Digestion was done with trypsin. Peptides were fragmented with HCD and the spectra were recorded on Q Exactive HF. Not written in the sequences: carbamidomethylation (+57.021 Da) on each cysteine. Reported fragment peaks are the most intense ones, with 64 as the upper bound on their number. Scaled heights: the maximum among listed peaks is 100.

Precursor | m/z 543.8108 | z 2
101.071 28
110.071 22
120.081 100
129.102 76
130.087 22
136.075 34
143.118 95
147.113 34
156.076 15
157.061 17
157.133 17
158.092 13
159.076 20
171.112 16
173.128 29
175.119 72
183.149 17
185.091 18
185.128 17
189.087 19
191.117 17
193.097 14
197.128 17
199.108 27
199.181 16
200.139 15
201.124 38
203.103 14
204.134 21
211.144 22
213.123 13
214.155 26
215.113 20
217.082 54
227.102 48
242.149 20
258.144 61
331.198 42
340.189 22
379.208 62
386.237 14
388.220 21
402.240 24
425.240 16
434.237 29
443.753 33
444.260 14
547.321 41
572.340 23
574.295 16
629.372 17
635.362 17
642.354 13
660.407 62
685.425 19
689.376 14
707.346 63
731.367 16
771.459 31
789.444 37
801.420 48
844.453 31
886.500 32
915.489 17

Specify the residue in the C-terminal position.
Arginine (R)

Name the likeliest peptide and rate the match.
LSPELLTTGR
Match confidence: confident, 99%

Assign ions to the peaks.
158.092	y1-NH3
173.128	a2
175.119	y1
201.124	b2
215.113	y2-NH3
340.189	internal PEL
434.237	y4
443.753	y8++
547.321	y5
660.407	y6
789.444	y7
886.500	y8

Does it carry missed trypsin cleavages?
Missed cleavages: none.

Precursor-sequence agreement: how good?
From the calculated m/z, 543.8113, an error of -0.9 ppm follows.